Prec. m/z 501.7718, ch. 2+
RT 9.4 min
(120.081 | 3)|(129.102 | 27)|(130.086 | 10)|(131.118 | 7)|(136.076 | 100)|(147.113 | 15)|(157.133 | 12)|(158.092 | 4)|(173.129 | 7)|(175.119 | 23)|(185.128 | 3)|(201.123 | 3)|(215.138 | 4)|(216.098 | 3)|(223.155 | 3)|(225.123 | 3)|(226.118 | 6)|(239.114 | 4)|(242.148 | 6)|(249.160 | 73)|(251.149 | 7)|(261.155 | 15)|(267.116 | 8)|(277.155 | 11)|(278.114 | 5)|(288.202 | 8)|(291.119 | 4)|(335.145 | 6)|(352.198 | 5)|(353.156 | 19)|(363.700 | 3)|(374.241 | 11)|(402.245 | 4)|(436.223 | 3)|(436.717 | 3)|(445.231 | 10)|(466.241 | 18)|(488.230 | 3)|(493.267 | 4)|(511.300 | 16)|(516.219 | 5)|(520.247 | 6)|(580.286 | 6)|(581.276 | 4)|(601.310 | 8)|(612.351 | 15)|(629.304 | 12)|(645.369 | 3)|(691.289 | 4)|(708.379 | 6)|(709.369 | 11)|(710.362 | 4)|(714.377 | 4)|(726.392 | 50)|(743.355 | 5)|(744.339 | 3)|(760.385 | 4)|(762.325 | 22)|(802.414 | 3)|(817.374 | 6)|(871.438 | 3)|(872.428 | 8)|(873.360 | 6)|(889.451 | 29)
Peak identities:
- y1, 147.11
- y2, 261.16
- y3, 374.24
- y4, 511.30
- y5, 612.35
- y6, 726.39
- y6++, 363.70
- y7, 889.45
- y7++, 445.23
- b2, 277.16
- b5, 629.30
- y1-H2O, 129.10
- y1-NH3, 130.09
- y6-H2O, 708.38
- y6-NH3, 709.37
- y7-H2O, 871.44
- y7-NH3, 872.43
- y7-H2O++, 436.22
- y7-NH3++, 436.72
- a2, 249.16
- a5, 601.31
- p-NH3++, 493.27
- int. NT, 216.10
- int. HL-CO, 223.16
- int. TH, 239.11
- int. HL, 251.15
- int. YN, 278.11
- int. NTH-H2O, 335.15
- int. THL, 352.20
- int. NTH, 353.16
- int. NTHL, 466.24
- int. YNTH, 516.22
- immonium Y, 136.08
Best candidate: LYNTHLNK (prob. 0.99)
PTMs: none
Chemical formula: C45H71N13O13
Calculated monoisotopic mass: 1001.5294 Da
Mass error: -0.4 ppm
Share of listed intensity explained: 74%
Backbone bonds with an ion: 7 of 7
Species: Mus musculus

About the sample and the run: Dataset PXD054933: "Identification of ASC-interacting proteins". The sample analysed here came from Mus musculus. Conditions of this sample: material: bone marrow-derived macrophages; genotype: wild type; treatment: LPS plus ATP; dose: LPS 500 ng/mL, ATP 5 mM; extract: anti-ASC immunoprecipitation. Digested with trypsin. Acquisition: HCD on Q Exactive HF.